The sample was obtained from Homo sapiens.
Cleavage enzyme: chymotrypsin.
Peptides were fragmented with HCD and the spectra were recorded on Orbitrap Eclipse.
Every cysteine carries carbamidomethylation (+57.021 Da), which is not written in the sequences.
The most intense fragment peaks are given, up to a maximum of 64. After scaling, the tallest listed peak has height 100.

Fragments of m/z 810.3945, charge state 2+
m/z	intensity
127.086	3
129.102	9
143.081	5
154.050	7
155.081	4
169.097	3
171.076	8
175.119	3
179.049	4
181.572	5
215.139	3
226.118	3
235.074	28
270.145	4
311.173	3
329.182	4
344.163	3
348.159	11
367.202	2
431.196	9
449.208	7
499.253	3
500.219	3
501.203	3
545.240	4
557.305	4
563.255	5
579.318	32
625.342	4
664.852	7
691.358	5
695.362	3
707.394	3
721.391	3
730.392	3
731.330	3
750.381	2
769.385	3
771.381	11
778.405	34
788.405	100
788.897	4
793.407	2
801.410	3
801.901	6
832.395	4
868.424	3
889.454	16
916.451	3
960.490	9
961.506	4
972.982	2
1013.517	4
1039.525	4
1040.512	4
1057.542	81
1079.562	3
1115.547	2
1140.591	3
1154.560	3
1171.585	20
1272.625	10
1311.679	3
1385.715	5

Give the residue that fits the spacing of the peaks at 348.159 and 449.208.
The interval measures 101.049 and matches threonine (T), residue mass 101.048.

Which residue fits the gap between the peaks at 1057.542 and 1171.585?
Gap: 114.043 | Match: asparagine (N) | Residue mass: 114.043

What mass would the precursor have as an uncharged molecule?
1618.774 Da, obtained as 2 × (m/z − 1.00728).

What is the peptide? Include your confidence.
SM[+15.9949]LTNPATPPARGQY (near certain)

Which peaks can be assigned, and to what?
int. PA = 169.097, b2-CH4SO = 171.076, int. LT = 215.139, b2 = 235.074, int. PAT = 270.145, int. LTN-H2O = 311.173, int. LTN = 329.182, b3 = 348.159, b4-H2O = 431.196, b4 = 449.208, b5-CH4SO = 499.253, b5-H2O = 545.240, b5 = 563.255, y6 = 691.358, y7-NH3 = 771.381, y7 = 788.405, b8 = 832.395, y8 = 889.454, y9 = 960.490, y10-H2O = 1039.525, y10-NH3 = 1040.512, y10 = 1057.542, y11-NH3 = 1154.560, y11 = 1171.585, y12 = 1272.625, y13 = 1385.715

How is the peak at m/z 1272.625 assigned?
The peak at m/z 1272.625 belongs to y12, i.e. the last 12 residues (TNPATPPARGQY), charge 1+.

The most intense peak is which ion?
Identity of m/z 788.405: y7 - the last 7 residues (PPARGQY), charge 1+.

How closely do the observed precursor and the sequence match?
Computed m/z 810.3959, giving -1.8 ppm error.